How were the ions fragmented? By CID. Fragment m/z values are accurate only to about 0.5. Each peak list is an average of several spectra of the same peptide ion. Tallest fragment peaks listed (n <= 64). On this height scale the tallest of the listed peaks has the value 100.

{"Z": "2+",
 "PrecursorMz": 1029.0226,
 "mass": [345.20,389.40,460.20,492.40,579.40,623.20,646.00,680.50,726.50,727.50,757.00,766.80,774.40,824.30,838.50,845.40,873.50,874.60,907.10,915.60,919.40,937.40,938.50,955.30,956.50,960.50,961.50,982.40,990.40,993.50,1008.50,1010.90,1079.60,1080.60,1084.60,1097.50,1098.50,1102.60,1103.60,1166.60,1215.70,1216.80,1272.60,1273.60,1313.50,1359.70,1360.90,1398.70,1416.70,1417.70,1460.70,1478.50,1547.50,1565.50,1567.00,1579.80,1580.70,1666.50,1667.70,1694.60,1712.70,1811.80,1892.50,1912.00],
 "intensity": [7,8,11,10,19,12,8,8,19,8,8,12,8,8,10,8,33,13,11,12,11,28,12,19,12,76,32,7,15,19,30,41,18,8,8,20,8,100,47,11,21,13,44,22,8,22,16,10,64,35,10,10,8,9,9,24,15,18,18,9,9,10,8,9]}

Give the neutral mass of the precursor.
Applying (m/z − 1.00728) × 2 yields 2056.031 Da.

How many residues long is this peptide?
Length: 20 residues.

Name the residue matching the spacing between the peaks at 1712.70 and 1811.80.
Gap: 99.10 | Match: valine (V) | Residue mass: 99.07

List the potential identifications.
VGAYSYGSGLAASFFSFVVK (secure)

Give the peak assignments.
345.20 y3 | 460.20 b5-18 | 492.40 y4 | 579.40 y5 | 623.20 b6-18 | 680.50 y13^2+ | 726.50 y6 | 727.50 y6 iso1 | 824.30 b9-18 | 873.50 y7 | 874.60 y7 iso1 | 915.60 y17^2+ | 937.40 b10-18 | 938.50 b10-18 iso1 | 955.30 b10 | 960.50 y8 | 961.50 y8 iso1 | 1008.50 b11-18 | 1084.60 y10-18 | 1097.50 b12 | 1098.50 b12 iso1 | 1102.60 y10 | 1103.60 y10 iso1 | 1166.60 b13-18 | 1215.70 y11 | 1216.80 y11 iso1 | 1272.60 y12 | 1273.60 y12 iso1 | 1313.50 b14-18 | 1359.70 y13 | 1398.70 y14-18 | 1416.70 y14 | 1417.70 y14 iso1 | 1460.70 b15-18 | 1579.80 y15 | 1580.70 y15 iso1 | 1712.70 b17 | 1811.80 b18

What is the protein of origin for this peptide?
Hydroxymethylglutaryl-CoA synthase (hcs1, P54874), residues 354 to 373.

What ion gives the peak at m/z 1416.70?
m/z 1416.70 is identified as y14, representing the last 14 residues (GSGLAASFFSFVVK), charge 1+.